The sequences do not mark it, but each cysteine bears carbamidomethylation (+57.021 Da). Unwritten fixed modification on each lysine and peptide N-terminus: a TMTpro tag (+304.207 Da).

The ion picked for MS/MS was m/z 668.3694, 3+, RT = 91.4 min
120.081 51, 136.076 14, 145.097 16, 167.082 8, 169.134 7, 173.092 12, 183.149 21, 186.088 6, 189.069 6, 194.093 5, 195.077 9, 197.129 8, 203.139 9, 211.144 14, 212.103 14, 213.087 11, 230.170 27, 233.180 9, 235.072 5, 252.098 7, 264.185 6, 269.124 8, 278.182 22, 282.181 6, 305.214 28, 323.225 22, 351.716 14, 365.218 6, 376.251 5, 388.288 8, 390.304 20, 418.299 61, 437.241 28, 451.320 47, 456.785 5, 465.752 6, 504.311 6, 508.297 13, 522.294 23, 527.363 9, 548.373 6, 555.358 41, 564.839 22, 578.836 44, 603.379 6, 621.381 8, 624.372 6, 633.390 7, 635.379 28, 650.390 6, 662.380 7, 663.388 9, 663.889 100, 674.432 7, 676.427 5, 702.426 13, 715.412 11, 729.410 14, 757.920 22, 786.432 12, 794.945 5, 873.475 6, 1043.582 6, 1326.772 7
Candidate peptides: {"AERPDGLILGMGGQTAL": "99%"}
Elemental formula: C80[13C]7H148N22[15N]2O27S; Theoretical neutral mass: 2002.0842 Da; Error: +1.1 ppm; Intensity explained: 34%; Bond coverage: 11 of 16; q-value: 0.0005; Protein match: Carbamoyl-phosphate synthase [ammonia], mitochondrial (Cps1, P07756); Species: Rattus norvegicus; Precursor neutral mass: 2002.086 Da; Cleavage: one end was not made by the enzyme; Residues the ladder does not order: E2-D5, Q14-T15, A16-L17
Assigned peaks:
120.081 51 unassigned, 136.076 14 unassigned, 145.097 16 unassigned, 167.082 8 unassigned, 169.134 7 unassigned, 173.092 12 unassigned, 183.149 21 unassigned, 186.088 6 unassigned, 189.069 6 unassigned, 194.093 5 unassigned, 195.077 9 unassigned, 197.129 8 unassigned, 203.139 9 y2, 211.144 14 unassigned, 212.103 14 unassigned, 213.087 11 unassigned, 230.170 27 unassigned, 233.180 9 unassigned, 235.072 5 unassigned, 252.098 7 unassigned, 264.185 6 unassigned, 269.124 8 unassigned, 278.182 22 unassigned, 282.181 6 unassigned, 305.214 28 whole tag, 323.225 22 unassigned, 351.716 14 unassigned, 365.218 6 unassigned, 376.251 5 b1, 388.288 8 unassigned, 390.304 20 unassigned, 418.299 61 unassigned, 437.241 28 b5^2, 451.320 47 unassigned, 456.785 5 unassigned, 465.752 6 b6^2, 504.311 6 unassigned, 508.297 13 unassigned, 522.294 23 b7^2, 527.363 9 unassigned, 548.373 6 unassigned, 555.358 41 unassigned, 564.839 22 unassigned, 578.836 44 b8^2, 603.379 6 unassigned, 621.381 8 unassigned, 624.372 6 unassigned, 633.390 7 unassigned, 635.379 28 b9^2, 650.390 6 unassigned, 662.380 7 unassigned, 663.388 9 unassigned, 663.889 100 b10^2, 674.432 7 unassigned, 676.427 5 unassigned, 702.426 13 unassigned, 715.412 11 unassigned, 729.410 14 b11^2, 757.920 22 b12^2, 786.432 12 b13^2, 794.945 5 unassigned, 873.475 6 b5, 1043.582 6 b7, 1326.772 7 b10

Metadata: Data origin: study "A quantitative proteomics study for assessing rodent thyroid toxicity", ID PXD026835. In terms of species, the sample is from Rattus norvegicus. The sample: strain: Wistar (RjHan:WI), male; material: liver; fraction: 1. Proteolysis: trypsin. The mass spectrometer used was Q Exactive HF, with HCD as the fragmentation method.